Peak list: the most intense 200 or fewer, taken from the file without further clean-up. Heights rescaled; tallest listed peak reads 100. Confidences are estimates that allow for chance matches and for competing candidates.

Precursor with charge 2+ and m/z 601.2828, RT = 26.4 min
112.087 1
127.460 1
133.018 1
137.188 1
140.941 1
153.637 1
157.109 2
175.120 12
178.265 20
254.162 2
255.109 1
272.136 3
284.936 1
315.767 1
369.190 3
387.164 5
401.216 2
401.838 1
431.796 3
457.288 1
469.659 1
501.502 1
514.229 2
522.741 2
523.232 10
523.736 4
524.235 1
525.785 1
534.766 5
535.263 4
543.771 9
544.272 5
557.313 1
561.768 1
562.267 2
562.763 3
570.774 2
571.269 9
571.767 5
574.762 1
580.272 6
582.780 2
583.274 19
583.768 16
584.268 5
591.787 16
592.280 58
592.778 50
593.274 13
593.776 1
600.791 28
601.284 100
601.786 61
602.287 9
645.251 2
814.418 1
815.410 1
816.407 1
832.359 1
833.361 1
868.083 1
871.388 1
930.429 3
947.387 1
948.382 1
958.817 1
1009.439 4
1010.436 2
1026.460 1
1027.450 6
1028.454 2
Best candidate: DRDEQ[+0.9840]RPER
Est. probability: 98%
PTMs: deamidation on Q5; Chemical formula: C46H76N18O20; Error: +2.3 ppm; Matched intensity: 65%; Bond coverage: 6 of 8; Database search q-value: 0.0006; Protein: 30S ribosomal protein S1 (rpsA, Q2KE13); Taxon: Rhizobium etli; Neutral mass: 1200.551 Da
Explained peaks:
- 175.120: y1
- 401.216: y3
- 557.313: y4
- 815.410: y6
- 930.429: y7
- 543.771: y8(2+)
- 272.136: b2
- 387.164: b3
- 645.251: b5
- 1027.450: b8
- 514.229: b8(2+)
- 157.109: y1-H2O
- 534.766: y8-H2O(2+)
- 255.109: b2-NH3
- 1009.439: b8-H2O
- 592.280: prec-H2O(2+)
- 601.284: prec(2+)
- 254.162: int(RP)
- 112.087: imm. R-NH3
- 535.263: y8-H2O(2+) 13C
- 544.272: y8(2+) 13C
- 592.778: prec-H2O(2+) 13C
- 601.786: prec(2+) 13C
- 602.287: prec(2+) 13C2
- 816.407: y6 13C
- 1010.436: b8-H2O 13C
- 1028.454: b8 13C

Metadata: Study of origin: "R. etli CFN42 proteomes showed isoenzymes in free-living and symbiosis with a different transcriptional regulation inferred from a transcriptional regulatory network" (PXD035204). This sample is of Rhizobium etli CFN 42 origin. Recorded for this sample: strain: CFN42; material: bacteroids from root nodules; setting: symbiosis with Phaseolus vulgaris; time: 18 days post-inoculation. The peptides come from proteins digested with trypsin. Mass spectrometer LTQ, fragmentation HCD.